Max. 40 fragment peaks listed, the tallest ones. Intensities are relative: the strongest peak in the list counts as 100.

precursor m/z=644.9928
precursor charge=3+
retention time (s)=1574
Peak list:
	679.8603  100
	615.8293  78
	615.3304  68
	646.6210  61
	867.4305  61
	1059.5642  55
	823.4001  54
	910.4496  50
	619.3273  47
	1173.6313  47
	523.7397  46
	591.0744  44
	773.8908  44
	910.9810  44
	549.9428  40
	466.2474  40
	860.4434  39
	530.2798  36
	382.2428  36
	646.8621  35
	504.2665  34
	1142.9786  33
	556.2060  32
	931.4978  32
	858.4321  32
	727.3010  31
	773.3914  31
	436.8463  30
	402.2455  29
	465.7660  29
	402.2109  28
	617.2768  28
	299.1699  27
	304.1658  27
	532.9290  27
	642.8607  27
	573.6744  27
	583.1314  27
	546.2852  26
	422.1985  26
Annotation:
y12++	679.8603
y11++ isotope	615.8293
y11++	615.3304
y14++	823.4001
y16++	910.4496
y8++	466.2474
y7	860.4434
y9++	530.2798
y8	931.4978
y15-NH3++	858.4321
y6++	402.2109
internal GIQ	299.1699
y2	304.1658
y4	546.2852
First choice: LSSTWEGIQAGKELEER
Match confidence: secure
Mods: none; Calculated mass: 1931.9589 Da; Error: -1.2 ppm; Explained intensity: 40%; Backbone bonds with an ion: 10 of 16; Neutral mass: 1931.957 Da; Order not shown by the fragments: T4-W5, G7-I8, K12-E13, L14-E15, E16-R17

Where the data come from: Origin (species): Ovis aries. Cleavage enzyme: trypsin. Instrument | timsTOF Pro.